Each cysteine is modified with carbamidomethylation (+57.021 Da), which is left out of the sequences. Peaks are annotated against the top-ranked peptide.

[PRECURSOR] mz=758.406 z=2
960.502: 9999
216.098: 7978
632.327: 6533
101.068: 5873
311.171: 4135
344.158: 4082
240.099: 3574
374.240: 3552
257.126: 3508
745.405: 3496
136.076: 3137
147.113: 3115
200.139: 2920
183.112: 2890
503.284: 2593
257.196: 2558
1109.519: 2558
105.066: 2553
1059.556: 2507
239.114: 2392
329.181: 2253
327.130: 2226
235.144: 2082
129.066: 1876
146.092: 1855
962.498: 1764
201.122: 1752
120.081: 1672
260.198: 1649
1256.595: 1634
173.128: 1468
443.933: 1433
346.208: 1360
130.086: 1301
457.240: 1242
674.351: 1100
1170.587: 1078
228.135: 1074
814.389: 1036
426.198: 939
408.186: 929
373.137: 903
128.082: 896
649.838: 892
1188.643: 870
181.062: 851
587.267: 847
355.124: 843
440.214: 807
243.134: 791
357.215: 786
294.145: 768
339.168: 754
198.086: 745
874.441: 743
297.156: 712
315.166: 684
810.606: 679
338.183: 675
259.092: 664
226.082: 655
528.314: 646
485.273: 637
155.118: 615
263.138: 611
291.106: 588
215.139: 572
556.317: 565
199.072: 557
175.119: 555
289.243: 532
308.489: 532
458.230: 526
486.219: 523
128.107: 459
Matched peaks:
| m/z | ion |
|---|---|
| 147.113 | y1 +K |
| 260.198 | y2 +L |
| 374.240 | y3 +N |
| 503.284 | y4 +E |
| 632.327 | y5 +E |
| 745.405 | y6 +I |
| 960.502 | y8 +SQ |
| 1059.556 | y9 +V |
| 201.122 | b2 +LS |
| 329.181 | b3 +Q |
| 457.240 | b4 +Q |
| 556.317 | b5 +V |
| 1256.595 | b11 |
| 130.086 | y1-NH3 |
| 357.215 | y3-NH3 |
| 485.273 | y4-H2O |
| 1170.587 | y10-NH3 |
| 649.838 | y11-NH3++ |
| 183.112 | b2-H2O |
| 311.171 | b3-H2O |
| 440.214 | b4-NH3 |
| 173.128 | a2 |
| 528.314 | a5 |
| 198.086 | internal SQ-H2O |
| 200.139 | internal QV-CO |
| 215.139 | internal IE-CO |
| 216.098 | internal SQ |
| 228.135 | internal QV |
| 243.134 | internal IE |
| 257.126 | internal QQ |
| 259.092 | internal EE |
| 297.156 | internal QVS-H2O |
| 315.166 | internal QVS |
| 344.158 | internal SQQ |
| 355.124 | internal EEN-H2O |
| 373.137 | internal EEN |
| 486.219 | internal IEEN |
ID: LSQQVSQIEENLK
Confidence: 0.99
Could also be: none found
Modified residues: none | Elemental formula: C64H110N18O24 | Intensity explained: 60% | Bonds covered: 10 of 12 | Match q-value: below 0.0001 | Precursor neutral mass: 1514.797 Da | Residues the ladder does not order: L1-S2, S6-Q7

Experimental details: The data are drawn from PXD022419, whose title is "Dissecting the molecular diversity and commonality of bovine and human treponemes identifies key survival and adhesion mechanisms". Digestion was done with trypsin. Acquisition instrument: Q Exactive.